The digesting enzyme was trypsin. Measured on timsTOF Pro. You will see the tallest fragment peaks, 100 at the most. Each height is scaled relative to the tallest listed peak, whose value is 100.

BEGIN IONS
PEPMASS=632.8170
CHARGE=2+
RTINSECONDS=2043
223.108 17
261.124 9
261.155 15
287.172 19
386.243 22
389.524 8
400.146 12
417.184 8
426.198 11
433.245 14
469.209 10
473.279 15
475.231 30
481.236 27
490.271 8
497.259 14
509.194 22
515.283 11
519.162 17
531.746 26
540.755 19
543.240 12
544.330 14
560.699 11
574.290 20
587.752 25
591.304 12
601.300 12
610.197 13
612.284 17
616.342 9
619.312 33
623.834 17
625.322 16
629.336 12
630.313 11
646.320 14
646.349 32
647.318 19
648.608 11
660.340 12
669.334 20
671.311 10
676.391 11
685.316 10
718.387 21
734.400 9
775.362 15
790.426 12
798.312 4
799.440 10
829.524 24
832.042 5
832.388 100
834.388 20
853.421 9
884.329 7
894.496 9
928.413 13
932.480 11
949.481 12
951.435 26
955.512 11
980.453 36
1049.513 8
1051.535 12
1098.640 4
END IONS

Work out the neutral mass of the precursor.
1263.619 Da, obtained as 2 × (m/z − 1.00728).

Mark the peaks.
386.243 is y4, 515.283 is y5 +E, 646.320 is y6 +M, 775.362 is y7 +E, 832.388 is y8 +G, 540.755 is y10^2 +TF, 433.245 is b4, 490.271 is b5 +G, 619.312 is b6 +E, 481.236 is y9-H2O^2, 531.746 is y10-H2O^2, 601.300 is b6-H2O

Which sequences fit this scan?
ALTFGEMEPAAK (0.99)

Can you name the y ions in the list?
y4, y5, y6, y7, y8 and y10.

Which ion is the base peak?
m/z 832.388, ion y8, the last 8 residues (GEMEPAAK), charge 1+.

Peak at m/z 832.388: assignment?
m/z 832.388, ion y8, the last 8 residues (GEMEPAAK), charge 1+.